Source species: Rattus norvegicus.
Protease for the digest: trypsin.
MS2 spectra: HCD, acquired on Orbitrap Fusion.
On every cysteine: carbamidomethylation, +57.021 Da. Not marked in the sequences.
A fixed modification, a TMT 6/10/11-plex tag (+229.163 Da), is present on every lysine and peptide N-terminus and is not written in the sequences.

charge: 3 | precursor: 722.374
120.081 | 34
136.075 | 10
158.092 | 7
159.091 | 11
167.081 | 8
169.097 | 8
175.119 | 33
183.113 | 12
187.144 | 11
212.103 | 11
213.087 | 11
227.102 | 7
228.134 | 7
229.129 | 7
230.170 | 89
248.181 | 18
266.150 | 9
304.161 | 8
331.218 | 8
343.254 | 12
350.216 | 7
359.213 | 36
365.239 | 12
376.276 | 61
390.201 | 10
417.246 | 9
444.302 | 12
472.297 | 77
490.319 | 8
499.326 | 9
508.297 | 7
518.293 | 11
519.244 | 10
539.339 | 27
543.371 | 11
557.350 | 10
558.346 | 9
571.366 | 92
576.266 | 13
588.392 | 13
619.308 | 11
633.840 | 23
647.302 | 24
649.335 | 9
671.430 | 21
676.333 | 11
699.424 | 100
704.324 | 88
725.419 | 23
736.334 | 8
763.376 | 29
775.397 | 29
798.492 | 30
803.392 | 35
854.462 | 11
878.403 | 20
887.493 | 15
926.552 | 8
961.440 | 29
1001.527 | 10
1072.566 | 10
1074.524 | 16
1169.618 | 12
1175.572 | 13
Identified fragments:
- y1-NH3+, 158.092
- y1+, 175.119
- whole tag, 230.170
- y2+, 304.161
- a1+, 331.218
- b1+, 359.213
- y3+, 417.246
- a2+, 444.302
- b2+, 472.297
- y4+, 518.293
- a3+, 543.371
- b3+, 571.366
- y5+, 649.335
- a4+, 671.430
- b4+, 699.424
- y6+, 763.376
- b5+, 798.492
- y7+, 878.403
- b6+, 926.552
- y8-CH4SO+, 961.440
- y9-CH4SO+, 1074.524
- y10-CH4SO+, 1175.572
ID: ELVQVQTLM(ox)DNMTLER
Probability: 99%
Not ruled out: -
PTMs: oxidation on M9
Explained intensity: 49%
Bond coverage: 13 of 15
Protein match: Early endosome antigen 1 (Eea1, A0A8I6AIN6)
Location: 376-391
Neutral mass: 2164.100 Da
Residues whose order the peaks leave open: T7-M9